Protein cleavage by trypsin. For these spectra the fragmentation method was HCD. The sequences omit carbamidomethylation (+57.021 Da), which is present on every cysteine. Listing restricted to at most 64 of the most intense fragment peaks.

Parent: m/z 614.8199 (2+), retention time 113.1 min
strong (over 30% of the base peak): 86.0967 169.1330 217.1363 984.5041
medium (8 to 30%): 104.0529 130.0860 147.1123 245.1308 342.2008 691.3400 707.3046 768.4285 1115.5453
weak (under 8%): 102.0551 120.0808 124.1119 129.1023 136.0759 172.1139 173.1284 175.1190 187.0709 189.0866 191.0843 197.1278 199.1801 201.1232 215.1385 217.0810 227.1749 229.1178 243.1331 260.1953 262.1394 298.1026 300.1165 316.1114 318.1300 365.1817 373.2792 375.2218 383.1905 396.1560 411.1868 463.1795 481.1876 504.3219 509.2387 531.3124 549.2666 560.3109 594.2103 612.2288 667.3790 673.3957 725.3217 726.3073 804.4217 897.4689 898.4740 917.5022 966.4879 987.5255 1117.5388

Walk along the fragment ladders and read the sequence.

For precursor m/z 614.8199 and charge 2+: neutral mass 1227.625 Da.

y series from the C-terminal end, starting value H2O + H+ (19.018):
y1 147.1123: +128.0945 = K
y2 260.1953: +113.0830 = L/I
y3 373.2792: +113.0839 = L/I
y4 504.3219: +131.0427 = M
y5 667.3790: +163.0571 = Y
y6 768.4285: +101.0495 = T
y7 897.4689: +129.0404 = E
y8 984.5041: +87.0352 = S
y9 1115.5453: +131.0412 = M
Going from the last y ion to the whole peptide (MH+): 113.09 = L/I

The b-ion series, read from the N-terminus, with a start of 1.007 (one proton):
b2 245.1308: +244.1235 = maybe F + P, or L/I + M; order not shown
b ion 725.3217: +480.1909 = residues not identified by this step

IMSETYMLIK matches; calculated mass 1227.624 Da. The steps do not tell L from I, so the letters chosen there are not shown by the ladders.

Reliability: 0.99
Marked peaks:
- 86.0967: imm L/I
- 102.0551: imm E
- 104.0529: imm M
- 129.1023: y_1-H2O
- 130.0860: y_1-NH3
- 136.0759: imm Y
- 147.1123: y_1
- 189.0866: internal SE-CO
- 199.1801: internal LI-CO
- 217.0810: internal SE
- 217.1363: a_2
- 227.1749: internal LI
- 245.1308: b_2
- 260.1953: y_2
- 300.1165: internal SET-H2O
- 318.1300: internal SET
- 373.2792: y_3
- 396.1560: internal TYM
- 481.1876: internal SETY
- 504.3219: y_4
- 509.2387: internal TYML
- 549.2666: y_9-H2O(2+)
- 667.3790: y_5
- 707.3046: b_6-H2O
- 725.3217: b_6
- 768.4285: y_6
- 897.4689: y_7
- 966.4879: y_8-H2O
- 984.5041: y_8
- 1115.5453: y_9